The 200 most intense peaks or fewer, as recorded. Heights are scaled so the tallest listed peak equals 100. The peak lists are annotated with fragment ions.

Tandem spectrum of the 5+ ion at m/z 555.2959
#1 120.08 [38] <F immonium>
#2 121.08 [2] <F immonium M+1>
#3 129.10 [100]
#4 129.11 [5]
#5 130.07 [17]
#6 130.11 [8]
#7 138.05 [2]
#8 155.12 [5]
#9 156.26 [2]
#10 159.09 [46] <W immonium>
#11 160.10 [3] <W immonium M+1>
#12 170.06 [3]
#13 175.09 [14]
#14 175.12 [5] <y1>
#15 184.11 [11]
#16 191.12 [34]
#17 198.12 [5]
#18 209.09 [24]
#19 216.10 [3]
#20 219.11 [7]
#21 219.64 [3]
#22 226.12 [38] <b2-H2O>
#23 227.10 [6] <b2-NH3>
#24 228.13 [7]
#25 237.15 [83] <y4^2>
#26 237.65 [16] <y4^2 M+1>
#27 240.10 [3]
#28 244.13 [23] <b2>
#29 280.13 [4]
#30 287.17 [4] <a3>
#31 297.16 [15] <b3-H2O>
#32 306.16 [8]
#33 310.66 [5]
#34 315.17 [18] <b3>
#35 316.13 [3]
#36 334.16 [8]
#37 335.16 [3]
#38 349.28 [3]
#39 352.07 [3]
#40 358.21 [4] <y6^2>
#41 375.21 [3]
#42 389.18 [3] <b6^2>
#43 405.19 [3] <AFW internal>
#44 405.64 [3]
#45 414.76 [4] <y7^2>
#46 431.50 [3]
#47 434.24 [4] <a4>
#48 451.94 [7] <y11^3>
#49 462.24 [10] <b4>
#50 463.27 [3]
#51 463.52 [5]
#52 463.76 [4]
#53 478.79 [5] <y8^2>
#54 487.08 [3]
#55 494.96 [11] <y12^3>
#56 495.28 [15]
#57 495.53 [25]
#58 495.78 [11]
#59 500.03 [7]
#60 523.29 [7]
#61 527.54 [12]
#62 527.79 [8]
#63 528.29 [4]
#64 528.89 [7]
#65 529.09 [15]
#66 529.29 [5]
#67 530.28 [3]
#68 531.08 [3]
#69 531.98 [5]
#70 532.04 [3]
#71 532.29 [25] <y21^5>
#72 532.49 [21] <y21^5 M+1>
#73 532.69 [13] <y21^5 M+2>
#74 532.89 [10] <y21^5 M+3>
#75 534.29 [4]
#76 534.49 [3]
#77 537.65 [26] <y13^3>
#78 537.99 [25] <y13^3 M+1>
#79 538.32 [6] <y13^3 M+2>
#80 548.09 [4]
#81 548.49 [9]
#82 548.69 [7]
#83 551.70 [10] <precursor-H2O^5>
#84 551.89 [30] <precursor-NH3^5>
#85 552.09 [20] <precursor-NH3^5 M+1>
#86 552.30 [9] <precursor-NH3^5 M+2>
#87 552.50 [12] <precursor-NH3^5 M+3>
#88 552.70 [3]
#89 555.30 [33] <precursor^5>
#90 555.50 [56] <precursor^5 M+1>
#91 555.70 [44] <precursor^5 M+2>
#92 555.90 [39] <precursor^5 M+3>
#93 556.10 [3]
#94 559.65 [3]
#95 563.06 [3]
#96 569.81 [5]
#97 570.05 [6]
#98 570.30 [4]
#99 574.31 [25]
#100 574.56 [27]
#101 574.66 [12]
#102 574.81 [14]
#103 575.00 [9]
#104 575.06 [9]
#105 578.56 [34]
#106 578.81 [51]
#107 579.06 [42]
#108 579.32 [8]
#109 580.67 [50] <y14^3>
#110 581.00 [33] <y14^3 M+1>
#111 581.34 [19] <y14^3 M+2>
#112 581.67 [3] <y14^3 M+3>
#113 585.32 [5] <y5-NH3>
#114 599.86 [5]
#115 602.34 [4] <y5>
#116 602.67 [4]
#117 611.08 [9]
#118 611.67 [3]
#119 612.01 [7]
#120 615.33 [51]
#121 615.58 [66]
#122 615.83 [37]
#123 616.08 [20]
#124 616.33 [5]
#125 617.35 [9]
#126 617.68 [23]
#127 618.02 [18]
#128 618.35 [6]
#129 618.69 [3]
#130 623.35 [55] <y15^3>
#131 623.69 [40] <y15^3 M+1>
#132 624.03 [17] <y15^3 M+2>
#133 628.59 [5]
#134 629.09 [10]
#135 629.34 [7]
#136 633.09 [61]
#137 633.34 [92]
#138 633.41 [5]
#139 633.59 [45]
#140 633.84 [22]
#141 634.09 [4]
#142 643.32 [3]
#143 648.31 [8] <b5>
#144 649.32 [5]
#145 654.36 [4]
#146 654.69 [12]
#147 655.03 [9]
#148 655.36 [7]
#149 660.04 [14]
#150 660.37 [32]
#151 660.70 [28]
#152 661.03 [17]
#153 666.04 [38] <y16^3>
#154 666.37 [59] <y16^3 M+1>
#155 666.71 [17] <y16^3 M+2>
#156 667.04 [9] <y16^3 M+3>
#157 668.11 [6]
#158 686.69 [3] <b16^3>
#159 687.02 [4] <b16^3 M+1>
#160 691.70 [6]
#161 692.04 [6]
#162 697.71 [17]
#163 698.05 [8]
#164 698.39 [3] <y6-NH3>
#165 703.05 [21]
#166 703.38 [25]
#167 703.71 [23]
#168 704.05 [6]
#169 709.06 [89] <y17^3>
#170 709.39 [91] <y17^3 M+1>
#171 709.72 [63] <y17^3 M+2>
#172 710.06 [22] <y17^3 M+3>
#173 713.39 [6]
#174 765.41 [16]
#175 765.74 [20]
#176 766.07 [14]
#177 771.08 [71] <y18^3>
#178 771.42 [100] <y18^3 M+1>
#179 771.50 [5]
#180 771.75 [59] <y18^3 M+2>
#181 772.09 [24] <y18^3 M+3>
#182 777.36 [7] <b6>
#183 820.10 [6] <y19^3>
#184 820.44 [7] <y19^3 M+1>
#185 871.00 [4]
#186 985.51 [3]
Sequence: DKAFWEQQEKERIQQLIEARAR
Estimated probability: 0.99
Competing matches: nothing close
Modifications: none
Elemental formula: C121H194N38O37
Monoisotopic mass: 2771.4467 Da
Precursor mass error: -1.3 ppm
Matched intensity: 51%
Protein match: Eukaryotic translation initiation factor 3 subunit A (LOC113502878, A0A7E5WI27)
Position in protein: 725-746
Precursor neutral mass: 2771.443 Da

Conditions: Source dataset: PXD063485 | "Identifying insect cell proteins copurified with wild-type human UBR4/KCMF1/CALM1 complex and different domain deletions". The sample was sourced from Trichoplusia ni. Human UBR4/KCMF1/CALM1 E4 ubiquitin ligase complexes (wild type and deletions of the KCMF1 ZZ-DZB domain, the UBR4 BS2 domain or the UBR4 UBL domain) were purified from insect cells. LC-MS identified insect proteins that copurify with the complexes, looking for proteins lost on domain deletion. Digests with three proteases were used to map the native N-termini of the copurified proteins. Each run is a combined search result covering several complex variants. Digestion: Asp-N. Acquisition: HCD on Orbitrap Exploris 480.